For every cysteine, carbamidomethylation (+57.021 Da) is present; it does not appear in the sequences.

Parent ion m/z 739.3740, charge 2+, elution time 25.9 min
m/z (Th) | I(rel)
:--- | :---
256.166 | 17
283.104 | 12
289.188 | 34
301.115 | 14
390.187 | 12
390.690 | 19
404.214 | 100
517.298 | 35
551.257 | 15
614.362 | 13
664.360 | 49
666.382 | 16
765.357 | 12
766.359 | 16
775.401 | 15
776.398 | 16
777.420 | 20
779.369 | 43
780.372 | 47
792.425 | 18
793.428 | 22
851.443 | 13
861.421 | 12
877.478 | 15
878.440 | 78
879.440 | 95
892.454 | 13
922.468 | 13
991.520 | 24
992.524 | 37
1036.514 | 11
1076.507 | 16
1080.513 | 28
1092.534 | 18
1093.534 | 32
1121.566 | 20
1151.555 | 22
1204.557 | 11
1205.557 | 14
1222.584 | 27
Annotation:
- y6+, 614.362
- y7+ +Y, 777.420
- y8+ +D, 892.454
- y10+ +GM, 1080.513
- y11+ +A, 1151.555
- y12+ +A, 1222.584
- b3+ +AAL, 256.166
- y12-NH3+, 1205.557
Potential peptides: {"AALAAGMDYPALASR": "90%"}
Molecular formula: C64H104N18O20S
Monoisotopic mass: 1476.7395 Da
Error: -4.1 ppm
Backbone bonds with an ion: 6 of 14
Protein: D-ala D-ala ligase domain protein (MXAN_5951, Q1CZT5)
Protein positions: 324-338
Observed mass: 1476.733 Da

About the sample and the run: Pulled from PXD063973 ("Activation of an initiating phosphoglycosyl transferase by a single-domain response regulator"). Organism of origin: Myxococcus xanthus DK 1622. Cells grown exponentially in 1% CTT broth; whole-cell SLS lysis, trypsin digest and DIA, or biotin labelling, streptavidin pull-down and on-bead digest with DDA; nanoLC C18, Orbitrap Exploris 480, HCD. Sample details: strain: DK1622 background; material: cells. Proteins were proteolysed with trypsin. Precursors were fragmented using HCD; instrument: Orbitrap Exploris 480.